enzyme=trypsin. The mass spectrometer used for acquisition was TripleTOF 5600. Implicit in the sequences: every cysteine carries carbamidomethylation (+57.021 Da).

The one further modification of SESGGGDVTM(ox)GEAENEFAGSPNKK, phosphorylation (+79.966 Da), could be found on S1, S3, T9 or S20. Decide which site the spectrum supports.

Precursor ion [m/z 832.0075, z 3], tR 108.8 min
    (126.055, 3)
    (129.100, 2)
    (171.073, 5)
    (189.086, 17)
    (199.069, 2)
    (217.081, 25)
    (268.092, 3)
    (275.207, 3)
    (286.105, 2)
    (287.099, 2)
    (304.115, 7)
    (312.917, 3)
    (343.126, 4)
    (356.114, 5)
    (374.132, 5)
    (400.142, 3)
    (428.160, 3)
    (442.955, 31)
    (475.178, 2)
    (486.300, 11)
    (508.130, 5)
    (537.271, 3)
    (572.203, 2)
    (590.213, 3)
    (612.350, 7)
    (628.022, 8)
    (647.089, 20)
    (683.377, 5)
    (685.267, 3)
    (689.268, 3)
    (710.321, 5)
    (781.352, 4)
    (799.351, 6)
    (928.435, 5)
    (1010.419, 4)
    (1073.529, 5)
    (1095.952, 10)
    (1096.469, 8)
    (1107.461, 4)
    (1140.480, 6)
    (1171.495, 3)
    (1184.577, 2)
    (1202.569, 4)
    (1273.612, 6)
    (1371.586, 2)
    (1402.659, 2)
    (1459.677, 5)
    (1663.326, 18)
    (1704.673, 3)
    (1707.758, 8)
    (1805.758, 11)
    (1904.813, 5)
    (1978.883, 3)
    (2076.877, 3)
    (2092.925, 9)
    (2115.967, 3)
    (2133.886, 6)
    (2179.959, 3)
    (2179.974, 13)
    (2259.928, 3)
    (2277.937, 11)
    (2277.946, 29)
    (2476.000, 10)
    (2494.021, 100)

The answer is S20, corresponding to SESGGGDVTM(ox)GEAENEFAGS(ph)PNKK. Ion evidence (y6 at 710.321, y7 at 781.352 and y8 at 928.435) fits S20, not T9. What is seen for b3 at 304.115, y21^2 at 1095.952 and y16 at 1805.758 fits S20 and does not fit S3. Localization to S20 is in line with b2 at 217.081, y16 at 1805.758 and y22 at 2277.937; localization to S1 is not.

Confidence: secure, 99%
Peak annotations: 275.207 y2; 486.300 y4; 710.321 y6; 781.352 y7; 928.435 y8; 1171.495 y10; 1371.586 y12; 1704.673 y15; 1805.758 y16; 1904.813 y17; 1010.419 y18^2; 2076.877 y19; 2133.886 y20; 1095.952 y21^2; 2277.937 y22; 217.081 b2; 304.115 b3; 475.178 b6; 590.213 b7; 689.268 b8; 129.100 y1-H2O; 612.350 y6-H3PO4; 683.377 y7-H3PO4; 1073.529 y10-H3PO4; 537.271 y10-H3PO4^2; 1202.569 y11-H3PO4; 1273.612 y12-H3PO4; 1402.659 y13-H3PO4; 1459.677 y14-H3PO4; 1707.758 y16-H3PO4; 1978.883 y19-H3PO4; 2092.925 y21-H3PO4; 2179.959 y22-H3PO4; 2259.928 y22-H2O; 199.069 b2-H2O; 286.105 b3-H2O; 343.126 b4-H2O; 400.142 b5-H2O; 572.203 b7-H2O; 189.086 a2; 799.351 prec-H3PO4^3; 287.099 internal GGGD